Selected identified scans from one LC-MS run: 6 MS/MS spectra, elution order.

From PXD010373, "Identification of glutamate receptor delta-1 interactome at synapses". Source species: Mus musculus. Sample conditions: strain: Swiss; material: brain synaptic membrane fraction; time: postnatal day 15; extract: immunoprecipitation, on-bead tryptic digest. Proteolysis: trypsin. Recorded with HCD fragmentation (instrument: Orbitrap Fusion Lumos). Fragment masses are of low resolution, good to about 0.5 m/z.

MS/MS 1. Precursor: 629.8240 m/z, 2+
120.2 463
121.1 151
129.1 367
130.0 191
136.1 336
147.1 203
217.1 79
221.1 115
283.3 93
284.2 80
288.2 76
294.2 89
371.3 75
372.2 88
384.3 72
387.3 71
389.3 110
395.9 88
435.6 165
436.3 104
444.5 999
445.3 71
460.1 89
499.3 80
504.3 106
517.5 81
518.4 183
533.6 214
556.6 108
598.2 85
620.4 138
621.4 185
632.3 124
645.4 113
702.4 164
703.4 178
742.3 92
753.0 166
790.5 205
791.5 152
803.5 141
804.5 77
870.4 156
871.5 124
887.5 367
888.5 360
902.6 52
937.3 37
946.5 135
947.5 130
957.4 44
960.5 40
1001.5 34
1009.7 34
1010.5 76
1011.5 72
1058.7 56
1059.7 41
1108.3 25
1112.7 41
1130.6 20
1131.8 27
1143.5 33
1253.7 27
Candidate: [Gln->pyro-Glu]-QIFPSAKDNQK
How sure: 0.99
PTMs: cyclisation to pyroglutamate on the N-terminus; Error: -1.5 ppm; Neutral mass: 1257.633 Da
Annotation:
120.2  Imm-F
129.1  y1-H2O
147.1  y1
371.3  y3-H2O
372.2  b3
389.3  y3
395.9  y7(2+)
444.5  y8(2+)
504.3  y4
632.3  y5
703.4  y6
790.5  y7
870.4  b8
887.5  y8
1112.7  b10
1130.6  y10-NH3

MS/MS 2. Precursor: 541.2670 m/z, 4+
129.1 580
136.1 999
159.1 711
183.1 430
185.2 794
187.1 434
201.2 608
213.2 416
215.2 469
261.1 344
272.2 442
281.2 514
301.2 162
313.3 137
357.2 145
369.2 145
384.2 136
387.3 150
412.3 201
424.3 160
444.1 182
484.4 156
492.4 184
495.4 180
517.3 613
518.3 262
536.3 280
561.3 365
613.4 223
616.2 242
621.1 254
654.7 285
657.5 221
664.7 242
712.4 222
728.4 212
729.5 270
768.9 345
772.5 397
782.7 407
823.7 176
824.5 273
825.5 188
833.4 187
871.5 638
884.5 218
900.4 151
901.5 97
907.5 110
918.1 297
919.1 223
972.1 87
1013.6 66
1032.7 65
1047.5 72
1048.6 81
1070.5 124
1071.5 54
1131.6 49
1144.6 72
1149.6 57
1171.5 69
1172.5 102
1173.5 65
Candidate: VDLGLQIDHTGHDMLPNMR
How sure: 0.99
PTMs: none; Error: -0.9 ppm; Neutral mass: 2161.039 Da
Annotation:
187.1  a2
215.2  b2
357.2  a4
517.3  y4
518.3  y4 iso1
654.7  y11(2+)
712.4  y12(2+)
768.9  y13(2+)
823.7  b15(2+)
833.4  y14(2+)
918.1  y16(2+)
1013.6  y8
1070.5  y9
1071.5  y9 iso1
1131.6  b11-H2O
1149.6  b11
1171.5  y10

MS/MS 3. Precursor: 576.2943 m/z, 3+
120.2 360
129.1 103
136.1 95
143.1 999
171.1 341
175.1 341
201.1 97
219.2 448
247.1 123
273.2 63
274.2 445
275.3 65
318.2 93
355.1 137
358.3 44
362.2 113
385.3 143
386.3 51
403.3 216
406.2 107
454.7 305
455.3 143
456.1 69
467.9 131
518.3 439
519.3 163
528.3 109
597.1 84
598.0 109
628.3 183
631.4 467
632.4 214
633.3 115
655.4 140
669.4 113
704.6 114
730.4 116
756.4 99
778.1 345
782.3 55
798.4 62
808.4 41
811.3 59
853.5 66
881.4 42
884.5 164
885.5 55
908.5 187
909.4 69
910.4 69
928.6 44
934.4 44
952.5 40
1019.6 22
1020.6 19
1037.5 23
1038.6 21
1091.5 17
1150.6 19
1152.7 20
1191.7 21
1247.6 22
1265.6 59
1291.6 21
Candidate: [Acetyl]-MHLEEEVKDLADKK
How sure: 0.85
Other contenders: another sequence or form (0.15)
PTMs: acetylation on the N-terminus; Error: +0.2 ppm; Neutral mass: 1725.861 Da
Annotation:
129.1  y1-H2O
273.2  y7(3+)
385.3  b9(3+)
406.2  b3-H2O or b6(2+)
456.1  b7(2+)
669.4  b11(2+)
811.3  b6
910.4  b7

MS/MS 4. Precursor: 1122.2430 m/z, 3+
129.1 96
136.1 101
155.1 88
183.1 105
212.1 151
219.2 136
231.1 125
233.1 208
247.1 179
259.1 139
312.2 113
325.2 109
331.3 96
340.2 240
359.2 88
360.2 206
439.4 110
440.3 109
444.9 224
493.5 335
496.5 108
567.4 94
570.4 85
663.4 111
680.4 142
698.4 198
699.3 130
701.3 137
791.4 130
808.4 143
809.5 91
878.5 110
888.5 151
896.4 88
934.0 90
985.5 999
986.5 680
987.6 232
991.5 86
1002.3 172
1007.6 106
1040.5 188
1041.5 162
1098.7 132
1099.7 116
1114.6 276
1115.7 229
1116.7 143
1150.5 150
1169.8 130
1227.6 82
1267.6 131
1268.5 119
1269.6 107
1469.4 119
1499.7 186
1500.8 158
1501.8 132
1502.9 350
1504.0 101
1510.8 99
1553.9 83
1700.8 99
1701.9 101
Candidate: EARFPGQNTLPGDGLFPLNNQLPPPSSTFPR
How sure: 0.90
PTMs: none; Error: +2.1 ppm; Neutral mass: 3363.707 Da
Annotation:
183.1  b2-H2O
340.2  b3-NH3
444.9  y8(2+)
493.5  y9(2+)
791.4  y7
888.5  y8
985.5  y9
986.5  y9 iso1
991.5  y18(2+)
1098.7  y10
1099.7  y10 iso1
1114.6  b10
1115.7  b10 iso1
1553.9  b15
1700.8  b16
1701.9  b16 iso1

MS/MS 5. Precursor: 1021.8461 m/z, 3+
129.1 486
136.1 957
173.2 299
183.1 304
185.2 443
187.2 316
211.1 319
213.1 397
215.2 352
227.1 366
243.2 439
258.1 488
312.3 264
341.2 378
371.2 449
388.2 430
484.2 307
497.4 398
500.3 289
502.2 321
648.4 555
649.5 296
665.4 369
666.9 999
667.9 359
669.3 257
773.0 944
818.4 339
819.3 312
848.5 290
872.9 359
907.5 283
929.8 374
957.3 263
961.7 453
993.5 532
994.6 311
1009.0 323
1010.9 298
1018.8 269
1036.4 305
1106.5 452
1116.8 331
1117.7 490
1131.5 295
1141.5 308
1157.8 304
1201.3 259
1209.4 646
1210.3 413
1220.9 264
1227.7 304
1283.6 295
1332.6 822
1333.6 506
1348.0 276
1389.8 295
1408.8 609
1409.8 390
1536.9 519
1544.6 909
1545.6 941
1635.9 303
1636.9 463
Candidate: LEQEFGEYFTAIVQGDSLEEIYNKIK
How sure: 0.90
PTMs: none; Error: +1.3 ppm; Neutral mass: 3062.516 Da
Annotation:
136.1  Imm-Y
215.2  a2
243.2  b2
371.2  b3
388.2  y3
500.3  b4
665.4  y5
818.4  y14(2+)
907.5  y7
1209.4  y21(2+)
1408.8  y12
1409.8  y12 iso1
1536.9  y13
1635.9  y14

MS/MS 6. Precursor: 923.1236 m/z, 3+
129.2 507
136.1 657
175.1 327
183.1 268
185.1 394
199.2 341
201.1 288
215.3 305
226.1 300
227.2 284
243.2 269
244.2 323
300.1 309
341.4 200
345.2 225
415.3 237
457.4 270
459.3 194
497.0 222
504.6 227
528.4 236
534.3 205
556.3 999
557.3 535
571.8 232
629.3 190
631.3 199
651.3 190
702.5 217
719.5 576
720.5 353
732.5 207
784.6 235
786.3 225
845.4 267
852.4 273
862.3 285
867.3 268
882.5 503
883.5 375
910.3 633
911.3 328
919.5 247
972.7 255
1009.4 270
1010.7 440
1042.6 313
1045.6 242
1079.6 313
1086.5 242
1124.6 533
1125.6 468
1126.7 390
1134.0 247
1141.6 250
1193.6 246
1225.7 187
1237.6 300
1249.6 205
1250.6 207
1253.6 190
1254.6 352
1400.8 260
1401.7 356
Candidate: QSFSLYGMQVLLFENQYYPNGIR
How sure: 0.99
PTMs: none; Error: +0.5 ppm; Neutral mass: 2766.349 Da
Annotation:
136.1  Imm-Y
175.1  y1
345.2  y3
459.3  y4
556.3  y5
719.5  y6
720.5  y6 iso1
882.5  y7
1010.7  y8
1042.6  b9
1124.6  y9
1125.6  y9 iso1
1141.6  b10
1237.6  b11-NH3
1253.6  y10
1254.6  b11
1400.8  y11